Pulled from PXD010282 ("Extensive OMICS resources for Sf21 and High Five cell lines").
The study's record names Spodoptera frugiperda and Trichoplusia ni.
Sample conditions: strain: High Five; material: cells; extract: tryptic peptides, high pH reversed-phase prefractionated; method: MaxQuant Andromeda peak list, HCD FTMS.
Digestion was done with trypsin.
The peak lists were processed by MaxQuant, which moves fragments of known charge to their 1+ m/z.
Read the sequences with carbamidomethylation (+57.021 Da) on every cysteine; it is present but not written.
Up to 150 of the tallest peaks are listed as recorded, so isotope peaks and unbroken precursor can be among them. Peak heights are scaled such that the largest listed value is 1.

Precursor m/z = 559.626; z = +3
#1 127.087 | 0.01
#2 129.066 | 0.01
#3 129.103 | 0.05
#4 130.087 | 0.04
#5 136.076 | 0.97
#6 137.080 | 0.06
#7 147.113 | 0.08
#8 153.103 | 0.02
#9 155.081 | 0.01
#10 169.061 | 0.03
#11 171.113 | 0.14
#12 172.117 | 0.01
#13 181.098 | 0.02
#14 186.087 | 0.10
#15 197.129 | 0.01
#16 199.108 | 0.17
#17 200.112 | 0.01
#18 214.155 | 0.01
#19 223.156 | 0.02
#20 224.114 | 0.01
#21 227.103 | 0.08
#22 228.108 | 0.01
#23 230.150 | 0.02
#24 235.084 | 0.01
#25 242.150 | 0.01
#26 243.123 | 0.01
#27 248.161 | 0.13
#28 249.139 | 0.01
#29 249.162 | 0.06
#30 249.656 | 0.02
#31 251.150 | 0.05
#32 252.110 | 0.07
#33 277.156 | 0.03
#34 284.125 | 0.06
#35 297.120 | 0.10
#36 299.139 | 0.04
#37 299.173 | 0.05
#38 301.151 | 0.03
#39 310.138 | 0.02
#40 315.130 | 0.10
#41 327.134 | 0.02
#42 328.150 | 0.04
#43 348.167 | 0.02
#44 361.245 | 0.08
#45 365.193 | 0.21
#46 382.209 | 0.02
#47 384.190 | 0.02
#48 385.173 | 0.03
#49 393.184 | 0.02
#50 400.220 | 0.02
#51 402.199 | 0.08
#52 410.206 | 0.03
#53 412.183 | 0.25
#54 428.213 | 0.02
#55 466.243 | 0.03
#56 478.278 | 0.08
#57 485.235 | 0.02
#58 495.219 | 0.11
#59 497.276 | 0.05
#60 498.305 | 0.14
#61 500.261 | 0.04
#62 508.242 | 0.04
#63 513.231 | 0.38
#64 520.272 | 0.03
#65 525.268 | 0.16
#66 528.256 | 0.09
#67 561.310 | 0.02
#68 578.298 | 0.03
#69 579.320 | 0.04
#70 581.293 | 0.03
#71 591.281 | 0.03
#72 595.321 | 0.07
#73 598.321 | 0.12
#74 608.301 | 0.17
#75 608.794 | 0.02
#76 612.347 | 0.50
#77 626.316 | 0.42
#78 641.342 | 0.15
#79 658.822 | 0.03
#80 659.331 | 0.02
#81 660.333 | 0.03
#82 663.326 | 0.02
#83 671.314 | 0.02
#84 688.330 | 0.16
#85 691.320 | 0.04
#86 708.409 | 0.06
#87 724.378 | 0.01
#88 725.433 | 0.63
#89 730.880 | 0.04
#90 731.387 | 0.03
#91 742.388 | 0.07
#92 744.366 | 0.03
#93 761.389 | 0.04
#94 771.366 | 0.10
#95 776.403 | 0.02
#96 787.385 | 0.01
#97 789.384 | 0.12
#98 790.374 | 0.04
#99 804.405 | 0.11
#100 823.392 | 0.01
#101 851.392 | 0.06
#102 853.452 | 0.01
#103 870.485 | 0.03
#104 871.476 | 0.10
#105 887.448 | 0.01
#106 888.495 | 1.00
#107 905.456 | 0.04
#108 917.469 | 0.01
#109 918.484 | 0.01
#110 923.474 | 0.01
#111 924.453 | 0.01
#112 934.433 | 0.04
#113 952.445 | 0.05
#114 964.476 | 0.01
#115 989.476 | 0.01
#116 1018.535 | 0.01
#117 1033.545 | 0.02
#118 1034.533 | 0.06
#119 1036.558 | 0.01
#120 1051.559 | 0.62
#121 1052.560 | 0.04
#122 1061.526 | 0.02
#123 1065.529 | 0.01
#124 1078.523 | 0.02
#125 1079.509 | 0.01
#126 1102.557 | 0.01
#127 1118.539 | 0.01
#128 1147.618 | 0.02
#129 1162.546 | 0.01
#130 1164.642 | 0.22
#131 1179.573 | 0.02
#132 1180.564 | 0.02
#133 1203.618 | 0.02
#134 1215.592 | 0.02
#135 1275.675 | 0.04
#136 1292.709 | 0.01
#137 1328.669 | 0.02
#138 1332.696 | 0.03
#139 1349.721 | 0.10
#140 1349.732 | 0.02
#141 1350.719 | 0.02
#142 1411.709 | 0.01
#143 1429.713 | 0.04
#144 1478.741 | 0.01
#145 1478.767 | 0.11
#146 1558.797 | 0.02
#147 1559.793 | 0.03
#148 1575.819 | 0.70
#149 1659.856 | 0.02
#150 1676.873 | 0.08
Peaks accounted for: y7 at 888.495; Imm-Y at 136.076; y13 at 1575.819; y6 at 725.433; y8 at 1051.559; y5 at 612.347; b6 at 626.316; b5 at 513.231; internal PEGQ at 412.183; y9 at 1164.642; internal LNH at 365.193; b6-H2O at 608.301; b2 at 199.108; internal PEGQI at 525.268; internal PEGQIY at 688.330; a2 at 171.113; y4 at 498.305; y2 at 248.161; b7 at 789.384; a6 at 598.321; b5-H2O at 495.219; y12 at 1478.767; internal EGQ-H2O at 297.120; internal EGQ at 315.130; y11 at 1349.721; internal GQ at 186.087; b7-H2O at 771.366; y7-NH3 at 871.476; internal YLNH at 528.256; y3 at 361.245; precursor at 1676.873; internal PE at 227.103; y1 at 147.113; internal LNHI at 478.278; internal NH at 252.110; y5-NH3 at 595.321; y8-NH3 at 1034.533; Imm-Y isotope at 137.080; internal PEG at 284.125; y6-NH3 at 708.409; internal IY-CO at 249.162; internal HI at 251.150; b8 at 952.445; internal GQI at 299.173; y1-H2O at 129.103; y1-NH3 at 130.087; b3 at 328.150; internal YY-CO at 299.139; a7 at 761.389; b12 at 1429.713; b8-H2O at 934.433; y8 isotope at 1052.560; y10-NH3 at 1275.675; y12-H2O++ at 730.880; y12-H2O++ isotope at 731.387; y7-H2O at 870.485; b11++ at 658.822; y13-NH3 isotope at 1559.793; y11-NH3 at 1332.696; b4 at 385.173; internal IY at 277.156; internal NHIT at 466.243; internal EGQI at 428.213; b10 at 1179.573; internal YY at 327.134; b3-H2O at 310.138; y13-NH3 at 1558.797; a5 at 485.235; internal HI-CO at 223.156; y11 isotope at 1350.719; b2-H2O at 181.098; y2-H2O at 230.150; y9-NH3 at 1147.618; y4++ at 249.656; y8-H2O at 1033.545; internal QI-CO at 214.155; a8 at 924.453; b10-NH3 at 1162.546; internal NH-CO at 224.114; b9 at 1065.529; b12-H2O at 1411.709; internal QI at 242.150; a2 isotope at 172.117; y10 at 1292.709; b2 isotope at 200.112; internal PE isotope at 228.108
What it could be:
- TPEGQIYYLNHITK	99%
Modified residues: none
Molecular formula: C77H117N19O23
Explained intensity: 86%
Bonds covered: 13 of 13
Measured neutral mass: 1675.856 Da
Residues the ladder does not order: none